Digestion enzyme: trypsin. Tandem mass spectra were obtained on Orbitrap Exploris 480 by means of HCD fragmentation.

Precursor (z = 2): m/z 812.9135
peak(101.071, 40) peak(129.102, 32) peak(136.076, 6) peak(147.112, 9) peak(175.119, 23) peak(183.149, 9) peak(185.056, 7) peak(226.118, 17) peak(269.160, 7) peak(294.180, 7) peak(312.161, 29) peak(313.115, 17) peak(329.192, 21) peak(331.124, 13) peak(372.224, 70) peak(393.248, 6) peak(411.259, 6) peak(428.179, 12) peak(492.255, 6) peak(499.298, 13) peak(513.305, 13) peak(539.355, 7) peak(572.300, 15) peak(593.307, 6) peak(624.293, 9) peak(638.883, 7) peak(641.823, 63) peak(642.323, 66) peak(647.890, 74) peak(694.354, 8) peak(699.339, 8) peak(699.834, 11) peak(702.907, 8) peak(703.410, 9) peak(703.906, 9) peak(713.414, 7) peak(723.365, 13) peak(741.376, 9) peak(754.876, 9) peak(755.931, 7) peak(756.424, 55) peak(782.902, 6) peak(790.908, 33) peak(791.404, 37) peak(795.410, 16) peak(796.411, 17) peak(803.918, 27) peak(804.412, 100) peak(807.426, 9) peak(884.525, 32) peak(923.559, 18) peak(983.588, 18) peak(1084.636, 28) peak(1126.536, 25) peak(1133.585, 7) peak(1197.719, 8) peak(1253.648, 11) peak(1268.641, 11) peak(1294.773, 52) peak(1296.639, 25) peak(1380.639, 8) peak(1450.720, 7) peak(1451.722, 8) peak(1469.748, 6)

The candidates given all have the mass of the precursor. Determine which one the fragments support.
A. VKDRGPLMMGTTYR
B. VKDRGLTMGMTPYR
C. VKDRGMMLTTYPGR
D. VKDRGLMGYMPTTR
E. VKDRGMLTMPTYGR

VKDRGMMLTTYPGR, labeled C.

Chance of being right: 90%
Fragment assignments:
| m/z | ion |
|---|---|
| 136.08 | immonium Y |
| 175.12 | y(1)+ |
| 312.16 | y(3)-NH3+ |
| 329.19 | y(3)+ |
| 492.26 | y(4)+ |
| 499.30 | b(4)+ |
| 593.31 | y(5)+ |
| 641.82 | y(11)++ |
| 642.32 | y(11)++ M+1 |
| 694.35 | y(6)+ |
| 699.34 | y(12)++ |
| 754.88 | y(13)-NH3++ |
| 803.92 | precursor-H2O++ |
| 804.41 | precursor-NH3++ |
| 807.43 | y(7)+ |
| 1126.54 | y(10)+ |
| 1133.59 | b(10)+ |
| 1268.64 | a(11)+ |
| 1296.64 | b(11)+ |
| 1380.64 | y(12)-NH3+ |
| 1450.72 | b(13)+ |
| 1451.72 | b(13)+ M+1 |
Likely also present: DSQPLTVKPSSLPQK/2 at m/z 812.95, with y(1)+ 147.11, b(3)+ 331.12, y(3)+ 372.22, b(4)+ 428.18, b(7)+ 741.38, y(7)+ 756.42, y(8)+ 884.53, y(9)+ 983.59, y(10)+ 1084.64, y(11)+ 1197.72, y(12)+ 1294.77